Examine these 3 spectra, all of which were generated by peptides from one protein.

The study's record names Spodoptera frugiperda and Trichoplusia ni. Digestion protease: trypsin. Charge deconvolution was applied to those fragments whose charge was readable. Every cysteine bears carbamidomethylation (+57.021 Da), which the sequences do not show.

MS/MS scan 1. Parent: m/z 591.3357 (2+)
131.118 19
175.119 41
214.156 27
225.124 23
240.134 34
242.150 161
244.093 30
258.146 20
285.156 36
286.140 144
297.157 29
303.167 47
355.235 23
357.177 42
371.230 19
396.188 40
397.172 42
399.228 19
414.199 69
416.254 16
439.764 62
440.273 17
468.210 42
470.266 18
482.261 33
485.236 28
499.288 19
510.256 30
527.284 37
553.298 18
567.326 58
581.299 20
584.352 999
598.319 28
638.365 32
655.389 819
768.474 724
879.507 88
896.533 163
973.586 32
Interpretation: GDLQLAPAQLR
Assignment confidence: 0.99
Fragment matches: 584.352 = y5 | 655.389 = y6 | 768.474 = y7 | 896.533 = y8 | 242.150 = internal LQ | 286.140 = b3 | 879.507 = y8-NH3 | 414.199 = b4 | 567.326 = y5-NH3 | 357.177 = internal DLQ | 397.172 = b4-NH3 | 175.119 = y1 | 396.188 = b4-H2O | 527.284 = b5 | 240.134 = internal APA | 638.365 = y6-NH3 | 510.256 = b5-NH3 | 297.157 = internal PAQ | 598.319 = b6 | 214.156 = internal LQ-CO | 355.235 = internal LQL | 581.299 = b6-NH3 | 258.146 = a3 | 499.288 = a5

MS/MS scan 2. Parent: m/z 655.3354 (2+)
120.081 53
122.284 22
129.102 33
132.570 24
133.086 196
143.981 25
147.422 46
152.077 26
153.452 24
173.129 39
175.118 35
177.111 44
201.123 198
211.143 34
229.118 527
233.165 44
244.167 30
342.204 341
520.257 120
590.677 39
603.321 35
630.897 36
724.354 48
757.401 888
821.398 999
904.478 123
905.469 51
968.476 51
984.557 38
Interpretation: DLLFPGFPTM(ox)R
Assignment confidence: 0.99
Fragment matches: 821.398 = y7 | 757.401 = y7-CH4SO | 229.118 = b2 | 342.204 = b3 | 201.123 = a2 | 520.257 = y4 | 120.081 = imm. F | 968.476 = y8 | 724.354 = y6 | 175.118 = y1

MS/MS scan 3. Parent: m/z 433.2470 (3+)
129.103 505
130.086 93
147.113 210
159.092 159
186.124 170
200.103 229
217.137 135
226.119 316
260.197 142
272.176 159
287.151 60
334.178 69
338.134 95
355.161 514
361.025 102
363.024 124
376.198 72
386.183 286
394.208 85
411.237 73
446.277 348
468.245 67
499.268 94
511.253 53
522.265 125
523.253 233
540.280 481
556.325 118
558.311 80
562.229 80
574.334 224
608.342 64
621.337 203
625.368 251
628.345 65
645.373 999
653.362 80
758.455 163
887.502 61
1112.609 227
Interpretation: GKPQEIAQWIK
Assignment confidence: 0.99
Fragment matches: 645.373 = y5 | 355.161 = internal PQE | 129.103 = y1-H2O | 540.280 = b5 | 446.277 = y3 | 226.119 = internal PQ | 386.183 = internal AQW | 625.368 = a6 | 523.253 = b5-NH3 | 200.103 = internal AQ | 1112.609 = y9 | 574.334 = y4 | 147.113 = y1 | 186.124 = b2 | 758.455 = y6 | 159.092 = imm. W | 260.197 = y2 | 522.265 = b5-H2O | 556.325 = y4-H2O | 499.268 = internal IAQW | 130.086 = y1-NH3 | 394.208 = b4-NH3 | 653.362 = b6 | 411.237 = b4 | 468.245 = internal PQEI | 628.345 = y5-NH3 | 887.502 = y7

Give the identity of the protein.
5'-3' exoribonuclease 1 (LOC113502334, A0A7E5WHN5, Trichoplusia ni).